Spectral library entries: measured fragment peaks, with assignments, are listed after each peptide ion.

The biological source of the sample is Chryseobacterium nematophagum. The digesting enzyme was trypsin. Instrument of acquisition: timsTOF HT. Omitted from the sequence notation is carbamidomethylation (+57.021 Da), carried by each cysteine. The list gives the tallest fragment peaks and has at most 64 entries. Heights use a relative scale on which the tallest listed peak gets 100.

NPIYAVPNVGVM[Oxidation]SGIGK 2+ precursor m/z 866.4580
[
307.176 = 2.97 "b(3)-H2O+"
308.162 = 3.56 "b(3)-NH3+"
325.187 = 16.35 "b(3)+"
374.209 = 2.16 "int(PIY)"
374.244 = 1.93 "y(4)+"
443.226 = 1.26
445.250 = 1.68
460.251 = 1.50
461.271 = 2.89 "y(5)+"
471.223 = 4.17 "b(4)-NH3+"
483.227 = 1.70
488.253 = 14.65 "b(4)+"
489.265 = 2.02 "y(10)++"
530.297 = 1.18
531.292 = 1.73 "a(5)+"
542.262 = 14.54 "b(5)-NH3+"
544.313 = 3.94 "y(6)-CH4SO+"
544.326 = 1.27
559.288 = 48.78 "b(5)+"
608.307 = 4.24 "y(6)+"
613.338 = 2.12
624.304 = 1.18
630.363 = 10.00 "a(6)+"
641.332 = 14.23 "b(6)-NH3+"
643.329 = 1.52
658.329 = 1.90
658.357 = 59.33 "b(6)+"
701.323 = 1.31
755.414 = 2.49 "b(7)+"
760.917 = 1.20 "y(15)++"
764.378 = 1.52
764.392 = 5.81 "y(8)+"
764.403 = 6.42
801.432 = 1.24
854.407 = 1.45
857.450 = 5.15 "prec-H2O++"
858.943 = 1.31
863.461 = 1.87 "y(9)+"
863.474 = 1.45
868.410 = 1.45
870.435 = 2.13
968.522 = 2.64 "b(9)+"
978.506 = 2.22
1010.559 = 8.90 "y(11)-CH4SO+"
1056.560 = 1.83 "y(11)-H2O+"
1074.510 = 2.52
1074.564 = 100.00 "y(11)+"
1077.551 = 2.28
1173.630 = 12.57 "y(12)+"
1173.659 = 2.10
1180.662 = 1.59
1244.672 = 5.92 "y(13)+"
1245.670 = 8.03 "y(13)+ isotope"
1343.717 = 1.45
1407.731 = 5.15 "y(14)+"
1408.731 = 5.87 "y(14)+ isotope"
1520.818 = 1.86 "y(15)+"
1617.883 = 7.00 "y(16)+"
1618.855 = 3.28
1667.909 = 3.16
1698.863 = 1.44
1714.907 = 5.83
1731.913 = 62.40 "prec+"
1732.792 = 2.03
]
Reliability: confident, 99%

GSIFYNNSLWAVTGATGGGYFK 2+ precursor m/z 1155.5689
[
372.219 = 3.04
381.216 = 1.91
405.210 = 3.63 "b(4)+"
420.230 = 1.44
455.190 = 1.44
471.297 = 1.61
514.265 = 1.47 "y(4)+"
571.286 = 2.86 "y(5)+"
621.234 = 1.88
628.299 = 2.08 "y(6)+"
628.327 = 1.44
729.349 = 4.18
729.363 = 3.98 "y(7)+"
762.340 = 1.71
794.355 = 2.28
800.404 = 2.61 "y(8)+"
857.414 = 9.72 "y(9)+"
857.447 = 2.10
865.370 = 3.52 "b(8)-H2O+"
937.424 = 1.88
937.447 = 2.32
955.176 = 2.02
958.461 = 16.60 "y(10)+"
959.439 = 1.75
961.470 = 2.42
978.445 = 3.84
980.490 = 1.77
996.485 = 1.68 "b(9)+"
997.466 = 1.47
999.453 = 2.31
1016.480 = 2.60
1029.545 = 1.46
1040.500 = 1.87 "y(11)-NH3+"
1044.488 = 2.13
1049.508 = 2.63
1057.516 = 2.72
1057.533 = 5.02 "y(11)+"
1057.556 = 2.27
1077.487 = 2.24
1099.585 = 1.79
1125.535 = 2.13
1128.563 = 8.14 "y(12)+"
1129.590 = 2.68
1137.528 = 4.35
1147.545 = 3.89
1148.582 = 2.30
1164.516 = 2.15
1164.531 = 2.16 "b(10)-H2O+"
1182.566 = 4.06 "b(10)+"
1211.564 = 2.60
1283.592 = 1.94
1314.644 = 9.20 "y(13)+"
1335.658 = 1.65 "b(12)-NH3+"
1352.673 = 2.85 "b(12)+"
1365.636 = 2.75
1375.712 = 2.41
1431.756 = 1.64
2052.958 = 3.51 "y(19)+"
2233.100 = 2.52
2248.115 = 8.64
2278.053 = 2.46
2291.081 = 2.94
2308.291 = 5.12
2310.124 = 100.00 "prec+"
]
Reliability: confident, 99%